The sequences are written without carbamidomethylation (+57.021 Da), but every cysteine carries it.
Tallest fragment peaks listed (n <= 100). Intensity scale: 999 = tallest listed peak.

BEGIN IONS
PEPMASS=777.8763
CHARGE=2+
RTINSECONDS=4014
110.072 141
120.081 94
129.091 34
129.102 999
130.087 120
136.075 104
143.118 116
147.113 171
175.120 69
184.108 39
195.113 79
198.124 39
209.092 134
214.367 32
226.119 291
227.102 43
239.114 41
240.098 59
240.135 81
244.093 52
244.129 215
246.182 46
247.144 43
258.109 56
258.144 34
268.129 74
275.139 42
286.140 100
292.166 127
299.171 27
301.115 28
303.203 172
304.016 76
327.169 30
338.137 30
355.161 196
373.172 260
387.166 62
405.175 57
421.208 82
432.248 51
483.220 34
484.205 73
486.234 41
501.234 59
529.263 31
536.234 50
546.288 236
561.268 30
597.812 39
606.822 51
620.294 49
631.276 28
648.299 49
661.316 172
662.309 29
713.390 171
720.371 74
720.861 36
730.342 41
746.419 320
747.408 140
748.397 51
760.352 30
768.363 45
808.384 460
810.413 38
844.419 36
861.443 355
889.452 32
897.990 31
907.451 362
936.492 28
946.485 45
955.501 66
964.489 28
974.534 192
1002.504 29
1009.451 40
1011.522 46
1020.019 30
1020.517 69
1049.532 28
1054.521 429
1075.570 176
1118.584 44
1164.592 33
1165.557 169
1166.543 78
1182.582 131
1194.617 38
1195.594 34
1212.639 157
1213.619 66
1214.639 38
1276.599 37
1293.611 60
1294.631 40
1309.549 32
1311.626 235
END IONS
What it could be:
1. DKEQFVFDNEGVK (99%)
PTMs: none
Elemental formula: C69H103N17O24
Theoretical neutral mass: 1553.7362 Da
Measured neutral mass: 1553.738 Da
Marked peaks:
y1: 147.11
y2: 246.18
y3: 303.20
y4: 432.25
y5: 546.29
y6: 661.32
y7: 808.38
y8: 907.45
y9: 1054.52
y10: 1182.58
y11: 1311.63
b2: 244.13
b3: 373.17
b4: 501.23
b5: 648.30
y1-H2O: 129.10
y1-NH3: 130.09
y5-NH3: 529.26
y10-NH3: 1165.56
y11-H2O: 1293.61
b2-H2O: 226.12
b2-NH3: 227.10
b3-H2O: 355.16
b4-H2O: 483.22
b4-NH3: 484.21
b5-NH3: 631.28
b6-NH3: 730.34
internal-EQ-H2O: 240.10
internal-KE-H2O: 240.14
internal-NE: 244.09
internal-FV: 247.14
internal-EQ: 258.11
internal-KE: 258.14
internal-EGV-H2O: 268.13
internal-EGV: 286.14
internal-NEG: 301.12
internal-EQF-H2O: 387.17
internal-EQF: 405.18
imm(F): 120.08

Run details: The biological source of the sample is Helicobacter cinaedi CCUG 18818 = ATCC BAA-847. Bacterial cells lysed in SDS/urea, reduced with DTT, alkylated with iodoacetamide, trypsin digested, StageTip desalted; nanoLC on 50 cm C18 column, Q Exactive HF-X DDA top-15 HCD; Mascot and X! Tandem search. Recorded for this sample: strain: ATCC BAA-847. Digested with trypsin.